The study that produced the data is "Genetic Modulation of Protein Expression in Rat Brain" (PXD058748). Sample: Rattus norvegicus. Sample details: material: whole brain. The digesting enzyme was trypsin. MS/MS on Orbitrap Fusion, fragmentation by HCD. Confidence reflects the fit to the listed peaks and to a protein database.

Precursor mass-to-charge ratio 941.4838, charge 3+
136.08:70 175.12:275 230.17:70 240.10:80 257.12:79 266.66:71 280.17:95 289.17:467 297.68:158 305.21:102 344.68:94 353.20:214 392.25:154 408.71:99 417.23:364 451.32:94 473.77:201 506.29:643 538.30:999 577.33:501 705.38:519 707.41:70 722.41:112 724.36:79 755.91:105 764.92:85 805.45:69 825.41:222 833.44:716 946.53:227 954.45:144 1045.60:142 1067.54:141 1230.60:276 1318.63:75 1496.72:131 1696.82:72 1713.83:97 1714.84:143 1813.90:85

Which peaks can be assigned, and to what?
538.30 y4, 833.44 b5, 506.29 b2, 705.38 b4, 577.33 b3, 1230.60 y10, 175.12 y1, 946.53 b6, 825.41 y7, 392.25 b1, 954.45 y8, 1714.84 y15-CH4SO isotope, 1045.60 b7, 1067.54 y9, 305.21 tag ion, 1713.83 y15-CH4SO, 257.12 int QQ, 724.36 y6, 136.08 imm Y, 805.45 a5

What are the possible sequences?
1. (tmtpro)-SNAQQIVAEM(ox)LSYLETADYSIR - 90%